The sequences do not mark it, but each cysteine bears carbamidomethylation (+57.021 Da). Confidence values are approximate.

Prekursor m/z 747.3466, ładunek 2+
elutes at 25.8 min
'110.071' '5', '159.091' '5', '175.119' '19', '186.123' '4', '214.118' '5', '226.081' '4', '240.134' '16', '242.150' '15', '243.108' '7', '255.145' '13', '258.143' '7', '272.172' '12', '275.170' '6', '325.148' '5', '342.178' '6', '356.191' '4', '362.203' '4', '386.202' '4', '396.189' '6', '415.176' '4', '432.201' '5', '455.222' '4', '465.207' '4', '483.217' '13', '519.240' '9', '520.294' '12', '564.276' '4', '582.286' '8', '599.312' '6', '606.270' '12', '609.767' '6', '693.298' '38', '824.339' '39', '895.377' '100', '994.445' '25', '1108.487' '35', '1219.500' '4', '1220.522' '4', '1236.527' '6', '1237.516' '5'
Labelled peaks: 175.119 = y1, 272.172 = y2, 432.201 = y3, 519.240 = y4, 606.270 = y5, 693.298 = y6, 824.339 = y7, 895.377 = y8, 994.445 = y9, 1108.487 = y10, 258.143 = b3, 386.202 = b4, 599.312 = b6, 255.145 = y2-NH3, 415.176 = y3-NH3, 609.767 = y11-H2O(2+), 240.134 = b3-H2O, 483.217 = b5-NH3, 582.286 = b6-NH3, 186.123 = internal NV-CO, 214.118 = internal NV, 242.150 = internal LQ, 243.108 = internal QN, 342.178 = internal QNV, 356.191 = internal LQN
Candidates, best first:
  GSLQNVAMSSSCPR - high
Mods: only the fixed ones
Explained intensity: 84%
Bond coverage: 11 of 13
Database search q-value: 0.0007
Observed mass: 1492.679 Da
Residues the ladder does not order: G1-L3

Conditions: Proteolysis: trypsin. Fragmentation was carried out by HCD.